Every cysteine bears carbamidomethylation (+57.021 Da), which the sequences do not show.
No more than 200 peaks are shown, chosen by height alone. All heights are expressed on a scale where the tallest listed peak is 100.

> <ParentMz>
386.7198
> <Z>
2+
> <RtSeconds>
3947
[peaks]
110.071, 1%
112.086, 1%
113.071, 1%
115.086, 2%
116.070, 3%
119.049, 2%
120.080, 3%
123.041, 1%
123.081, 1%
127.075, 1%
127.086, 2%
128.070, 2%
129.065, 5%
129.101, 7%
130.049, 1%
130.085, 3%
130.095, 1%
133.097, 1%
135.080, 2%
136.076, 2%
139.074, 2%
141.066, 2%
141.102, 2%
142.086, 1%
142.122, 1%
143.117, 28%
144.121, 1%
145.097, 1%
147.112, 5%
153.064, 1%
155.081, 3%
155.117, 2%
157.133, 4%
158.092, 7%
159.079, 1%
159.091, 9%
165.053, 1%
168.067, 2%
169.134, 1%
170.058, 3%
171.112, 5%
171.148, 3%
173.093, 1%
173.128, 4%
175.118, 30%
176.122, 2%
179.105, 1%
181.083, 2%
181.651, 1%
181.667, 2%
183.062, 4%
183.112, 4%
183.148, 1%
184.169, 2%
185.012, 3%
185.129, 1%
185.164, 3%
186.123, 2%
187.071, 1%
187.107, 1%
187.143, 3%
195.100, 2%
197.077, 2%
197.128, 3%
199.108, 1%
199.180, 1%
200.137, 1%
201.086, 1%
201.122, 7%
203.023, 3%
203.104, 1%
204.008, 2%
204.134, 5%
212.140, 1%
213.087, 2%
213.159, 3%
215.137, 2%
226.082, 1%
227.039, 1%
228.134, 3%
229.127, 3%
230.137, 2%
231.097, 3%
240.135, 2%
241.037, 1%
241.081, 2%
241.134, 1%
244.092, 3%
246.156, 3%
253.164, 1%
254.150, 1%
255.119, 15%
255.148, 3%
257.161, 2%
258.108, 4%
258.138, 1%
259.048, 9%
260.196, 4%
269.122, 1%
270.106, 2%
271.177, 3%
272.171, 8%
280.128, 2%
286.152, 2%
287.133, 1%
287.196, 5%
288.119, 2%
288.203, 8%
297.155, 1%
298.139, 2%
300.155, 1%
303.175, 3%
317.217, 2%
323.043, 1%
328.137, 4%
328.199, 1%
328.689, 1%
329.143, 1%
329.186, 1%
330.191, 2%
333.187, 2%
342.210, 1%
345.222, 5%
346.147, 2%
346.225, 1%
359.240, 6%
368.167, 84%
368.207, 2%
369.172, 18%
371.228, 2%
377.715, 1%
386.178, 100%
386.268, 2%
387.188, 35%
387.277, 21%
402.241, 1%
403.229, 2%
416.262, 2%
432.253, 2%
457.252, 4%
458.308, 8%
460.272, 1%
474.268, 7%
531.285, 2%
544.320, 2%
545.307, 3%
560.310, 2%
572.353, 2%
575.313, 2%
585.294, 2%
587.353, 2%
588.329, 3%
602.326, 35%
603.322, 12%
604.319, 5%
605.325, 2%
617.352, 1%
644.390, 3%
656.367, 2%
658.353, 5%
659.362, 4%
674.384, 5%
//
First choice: GIGAEVAR
P(correct): 98%
Molecular formula: C32H57N11O11; Theoretical neutral mass: 771.4239 Da; Precursor error: +1.5 ppm; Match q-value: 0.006; Source protein: Probable oxidoreductase (Rv2129c, O33263); Residues: 17-24; Organism: Mycobacterium tuberculosis; Measured neutral mass: 771.425 Da; Order taken from the database: G1-I2
Fragment annotation:
mz,ion
112.086,imm R-NH3
143.117,a2
144.121,a2 isotope
158.092,y1-NH3
171.112,b2
175.118,y1
176.122,y1 isotope
200.137,a3
228.134,b3
229.127,y2-NH3
246.156,y2
258.108,internal-GAE
300.155,internal-AEV
328.199,y3-NH3
345.222,y3
346.225,y3 isotope
377.715,p-H2O++
474.268,y4
545.307,y5
585.294,y6-NH3
602.326,y6

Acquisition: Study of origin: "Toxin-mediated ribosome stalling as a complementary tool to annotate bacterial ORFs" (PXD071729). The sample comes from Mycobacterium tuberculosis H37Rv. Digestion enzyme: trypsin. These spectra were measured on Orbitrap Eclipse.